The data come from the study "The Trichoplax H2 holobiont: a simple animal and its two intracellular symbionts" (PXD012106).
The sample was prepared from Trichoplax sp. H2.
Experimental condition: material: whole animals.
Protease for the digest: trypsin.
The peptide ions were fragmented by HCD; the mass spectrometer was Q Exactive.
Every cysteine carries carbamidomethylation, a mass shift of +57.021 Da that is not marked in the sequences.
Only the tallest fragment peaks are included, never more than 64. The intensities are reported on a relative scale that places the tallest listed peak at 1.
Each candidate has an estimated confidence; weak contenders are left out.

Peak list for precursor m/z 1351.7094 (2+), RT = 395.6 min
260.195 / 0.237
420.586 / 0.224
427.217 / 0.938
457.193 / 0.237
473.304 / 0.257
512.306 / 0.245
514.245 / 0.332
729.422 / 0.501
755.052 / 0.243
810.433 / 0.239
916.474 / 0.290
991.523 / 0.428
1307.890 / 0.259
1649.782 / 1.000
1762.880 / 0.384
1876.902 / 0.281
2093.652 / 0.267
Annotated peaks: y2 (260.195) | y4 (473.304) | y7 (729.422) | y9 (991.523) | y14 (1649.782) | y15 (1762.880) | b5 (512.306) | internal-PTLD (427.217) | internal-PTLDS (514.245)
Sequence: ILSPTLDSLLCQEQLFDAGQNVIK (prob. 90%)
Modifications: only the fixed ones; Calculated monoisotopic mass: 2701.3997 Da; Precursor error: +1.7 ppm; Backbone bonds with an ion: 7 of 23; From protein: FERM domain-containing protein (TRIADDRAFT_19795, B3RHY4); Observed mass: 2701.404 Da